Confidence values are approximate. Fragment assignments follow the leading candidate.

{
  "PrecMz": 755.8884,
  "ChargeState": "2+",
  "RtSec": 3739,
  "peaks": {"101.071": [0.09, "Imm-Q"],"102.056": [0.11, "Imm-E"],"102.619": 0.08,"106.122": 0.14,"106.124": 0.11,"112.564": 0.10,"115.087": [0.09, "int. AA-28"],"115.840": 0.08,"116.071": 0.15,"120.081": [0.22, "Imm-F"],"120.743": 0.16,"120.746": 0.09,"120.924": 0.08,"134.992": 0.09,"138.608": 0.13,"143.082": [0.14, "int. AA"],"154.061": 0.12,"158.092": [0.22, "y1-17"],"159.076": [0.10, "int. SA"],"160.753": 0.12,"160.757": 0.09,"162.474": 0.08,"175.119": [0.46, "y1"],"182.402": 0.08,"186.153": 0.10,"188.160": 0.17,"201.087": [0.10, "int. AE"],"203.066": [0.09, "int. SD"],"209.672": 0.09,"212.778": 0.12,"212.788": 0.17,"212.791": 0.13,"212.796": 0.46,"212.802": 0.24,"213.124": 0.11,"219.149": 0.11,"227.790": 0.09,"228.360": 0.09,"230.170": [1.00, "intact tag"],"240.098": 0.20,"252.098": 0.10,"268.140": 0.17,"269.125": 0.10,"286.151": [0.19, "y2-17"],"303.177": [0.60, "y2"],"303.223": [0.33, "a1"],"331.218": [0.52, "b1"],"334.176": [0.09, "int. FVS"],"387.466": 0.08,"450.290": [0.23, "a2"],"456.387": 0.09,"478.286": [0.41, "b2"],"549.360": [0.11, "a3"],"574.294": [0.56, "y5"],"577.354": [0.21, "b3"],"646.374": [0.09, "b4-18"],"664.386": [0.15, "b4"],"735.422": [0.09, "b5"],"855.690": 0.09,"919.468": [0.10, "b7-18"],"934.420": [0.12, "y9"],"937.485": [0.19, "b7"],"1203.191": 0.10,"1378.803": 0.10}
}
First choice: (tmt)-TFVSASDAAEQR (prob. 99%)
Mods: a TMT 6/10/11-plex tag on the N-terminus; Monoisotopic mass: 1509.7626 Da; Error: -0.3 ppm; Intensity explained: 59%; Bonds covered: 8 of 11; Taxon: Drosophila melanogaster

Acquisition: Sample from Drosophila melanogaster. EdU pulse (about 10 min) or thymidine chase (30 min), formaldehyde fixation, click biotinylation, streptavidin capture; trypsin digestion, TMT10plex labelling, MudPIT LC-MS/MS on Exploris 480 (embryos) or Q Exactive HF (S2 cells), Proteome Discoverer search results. Proteolysis was carried out with trypsin. Fragmentation used: HCD.